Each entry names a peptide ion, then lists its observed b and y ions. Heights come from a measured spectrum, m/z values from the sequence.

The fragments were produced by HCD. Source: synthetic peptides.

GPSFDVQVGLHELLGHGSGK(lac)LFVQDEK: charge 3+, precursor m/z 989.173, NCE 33
147.113 100 y1
155.081 60 b2
242.114 51 b3
276.155 54 y2
391.182 31 y3
504.209 39 b5
519.241 56 y4
618.309 35 y5
765.378 46 y6
983.505 60 y17++
1068.558 96 y19++
1174.605 36 b22++
1182.121 36 y21++
1231.656 34 y22++
1279.653 55 y11
1289.169 37 y23++
1473.733 51 y13

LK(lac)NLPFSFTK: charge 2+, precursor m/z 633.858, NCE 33
147.113 13 y1
248.160 12 y2
314.207 45 b2
315.168 21 y5++
395.229 12 y3
428.250 47 b3
482.261 19 y4
541.334 7 b4
629.329 21 y5
726.382 100 y6
839.466 19 y7
953.509 53 y8
1153.625 9 y9

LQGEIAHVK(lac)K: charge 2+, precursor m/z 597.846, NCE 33
147.113 28 y1
242.150 46 b2
299.171 8 b3
347.229 22 y2
428.214 8 b4
446.297 20 y3
477.274 13 y8++
541.298 7 b5
541.304 7 y9++
583.356 23 y4
654.393 24 y5
767.477 15 y6
953.541 100 y8
1081.600 7 y9

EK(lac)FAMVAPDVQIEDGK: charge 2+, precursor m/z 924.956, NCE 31
147.113 9 y1
204.134 14 y2
319.161 7 y3
330.166 71 b2
448.204 24 y4
473.739 1 b8++
477.234 30 b3
500.751 1 y9++
536.269 2 y10++
548.271 24 b4
561.288 21 y5
651.324 4 y12++
679.312 17 b5
686.842 2 y13++
689.346 18 y6
701.358 1 b12++
760.377 7 y14++
778.380 9 b6
788.415 22 y7
823.393 1 b14++
849.417 2 b7
903.442 7 y8
1000.495 100 y9
1071.532 75 y10
1170.600 34 y11
1301.641 20 y12
1372.678 25 y13
1519.746 11 y14
1530.751 1 b13

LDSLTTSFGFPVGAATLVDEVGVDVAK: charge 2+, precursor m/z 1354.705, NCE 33
147.113 5 y1
218.150 19 y2
229.118 12 b2
316.150 30 b3
317.218 13 y3
429.234 5 b4
432.245 32 y4
530.282 10 b5
531.314 7 y5
588.335 63 y6
631.330 3 b6
687.404 28 y7
718.362 4 b7
816.446 35 y8
820.449 6 y17++
931.473 38 y9
1030.542 30 y10
1069.520 3 b10
1143.626 18 y11
1244.673 23 y12
1315.710 23 y13
1386.747 10 y14
1443.769 38 y15
1542.837 9 y16
1639.890 100 y17
1786.958 4 y18
1843.980 18 y19

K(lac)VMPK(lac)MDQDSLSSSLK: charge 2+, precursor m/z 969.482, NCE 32
147.113 19 y1
260.197 13 y2
300.192 100 b2
347.229 5 y3
431.232 50 b3
434.261 6 y4
521.293 7 y5
528.285 4 b4
609.281 1 b9++
634.377 1 y6
705.843 5 y12++
709.339 1 b11++
721.409 10 y7
754.369 21 y13++
819.889 36 y14++
836.436 10 y8
964.495 9 y9
1079.521 18 y10
1210.562 22 y11
1217.554 1 b9
1410.678 10 y12
1507.731 27 y13
1591.734 2 b13
1638.771 20 y14

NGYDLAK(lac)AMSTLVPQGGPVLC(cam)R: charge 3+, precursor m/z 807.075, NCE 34
175.119 100 y1
701.376 24 y6
758.398 38 y7

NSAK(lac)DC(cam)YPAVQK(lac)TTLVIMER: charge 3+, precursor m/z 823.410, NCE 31
175.119 100 y1
202.082 24 b2
218.105 1 y3++
273.119 14 b3
304.162 20 y2
380.723 9 y6++
431.247 5 y7++
435.202 39 y3
473.235 24 b4
548.286 58 y4
581.829 11 y9++
588.262 25 b5
645.858 13 y10++
647.354 46 y5
753.848 8 b12++
760.439 47 y6
779.437 11 y13++
861.486 49 y7
960.972 7 b16++
962.534 93 y8
1162.650 44 y9
1290.709 20 y10
1389.777 5 y11

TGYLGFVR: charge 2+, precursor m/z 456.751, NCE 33
159.076 17 b2
175.119 47 y1
274.187 5 y2
322.140 17 b3
421.256 7 y3
478.277 100 y4
591.361 83 y5
754.425 31 y6
811.446 27 y7

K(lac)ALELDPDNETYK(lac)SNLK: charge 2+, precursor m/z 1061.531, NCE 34
147.113 8 y1
260.197 5 y2
272.160 74 b2
374.240 6 y3
385.245 100 b3
461.272 25 y4
514.287 23 b4
627.371 5 b5
661.388 23 y5
690.836 6 y11++
742.398 10 b6
824.451 14 y6
925.499 15 y7
1054.542 7 y8
1168.584 17 y9
1283.611 7 y10
1380.664 86 y11
1495.691 26 y12
1608.775 7 y13
1737.818 4 y14

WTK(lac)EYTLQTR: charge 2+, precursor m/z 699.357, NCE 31
175.119 100 y1
288.134 9 b2
391.214 2 y6++
404.225 23 y3
488.250 2 b3
517.309 14 y4
555.793 7 y8++
606.317 7 y9++
612.301 1 b9++
618.357 30 y5
780.356 1 b5
781.420 28 y6
910.463 44 y7
994.488 13 b7
1110.579 30 y8
1211.627 14 y9

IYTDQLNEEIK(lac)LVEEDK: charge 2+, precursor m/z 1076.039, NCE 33
147.113 43 y1
262.140 54 y2
277.155 73 b2
378.202 22 b3
520.225 100 y4
619.293 58 y5
710.354 23 b11++
732.377 67 y6
734.372 20 b6
932.494 39 y7
1174.620 29 y9

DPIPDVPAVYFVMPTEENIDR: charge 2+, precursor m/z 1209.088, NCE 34
175.119 37 y1
213.087 100 b2
326.171 29 b3
403.230 15 y3
517.273 10 y4
646.315 11 y5
757.353 10 y12++
973.458 44 y8
1104.499 27 y9
1203.567 28 y10
1350.636 27 y11
1513.699 36 y12
1780.857 53 y15